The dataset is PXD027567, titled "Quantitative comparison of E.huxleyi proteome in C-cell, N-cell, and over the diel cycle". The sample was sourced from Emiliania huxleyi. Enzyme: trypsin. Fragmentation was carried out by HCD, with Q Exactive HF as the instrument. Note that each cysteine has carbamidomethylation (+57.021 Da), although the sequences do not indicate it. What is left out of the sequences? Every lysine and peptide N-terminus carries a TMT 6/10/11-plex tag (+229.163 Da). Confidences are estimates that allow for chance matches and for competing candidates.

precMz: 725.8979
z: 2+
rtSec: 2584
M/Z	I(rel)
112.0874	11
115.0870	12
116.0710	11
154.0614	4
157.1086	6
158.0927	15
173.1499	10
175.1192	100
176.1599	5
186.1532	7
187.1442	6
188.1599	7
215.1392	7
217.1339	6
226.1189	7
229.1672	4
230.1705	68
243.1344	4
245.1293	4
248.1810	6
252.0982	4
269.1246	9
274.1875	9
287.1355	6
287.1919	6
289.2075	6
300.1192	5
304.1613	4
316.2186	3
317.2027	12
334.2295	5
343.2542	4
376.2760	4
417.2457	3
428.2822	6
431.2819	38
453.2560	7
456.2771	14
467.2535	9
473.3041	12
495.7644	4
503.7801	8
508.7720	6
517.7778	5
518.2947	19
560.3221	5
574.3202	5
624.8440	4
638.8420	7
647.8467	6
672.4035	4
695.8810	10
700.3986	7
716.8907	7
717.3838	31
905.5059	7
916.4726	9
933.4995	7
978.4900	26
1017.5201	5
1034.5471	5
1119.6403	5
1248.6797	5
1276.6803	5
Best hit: SRPFSETLER
Posterior probability: 99%
Close rivals: none in contention
Mods: only the fixed ones | Monoisotopic mass: 1449.7779 Da | From protein: F-ATPase gamma subunit (ATPase, R1DKU4) | Residues: 79-88 | Organism: Emiliania huxleyi | Residues the ladder does not order: P3-E6
Marked peaks:
- y1 +R, 175.1192
- y2 +E, 304.1613
- y3 +L, 417.2457
- y4 +T, 518.2947
- y8, 978.4900
- b1 +S, 317.2027
- b2 +R, 473.3041
- b6, 933.4995
- b6^2, 467.2535
- b7 +T, 1034.5471
- b7^2, 517.7778
- b8^2 +L, 574.3202
- b9 +E, 1276.6803
- b9^2, 638.8420
- y1-H2O, 157.1086
- y1-NH3, 158.0927
- y2-NH3, 287.1355
- b2-NH3, 456.2771
- b4-NH3, 700.3986
- b6-NH3, 916.4726
- b7-NH3, 1017.5201
- b7-H2O^2, 508.7720
- a1, 289.2075
- a6, 905.5059
- a9, 1248.6797
- prec-H2O^2, 716.8907
- prec-NH3^2, 717.3838
- int. TL-CO, 187.1442
- int. TL, 215.1392
- int. PF-CO, 217.1339
- int. LE, 243.1344
- int. PF, 245.1293
- R-NH3 immonium, 112.0874
- tag ion, 230.1705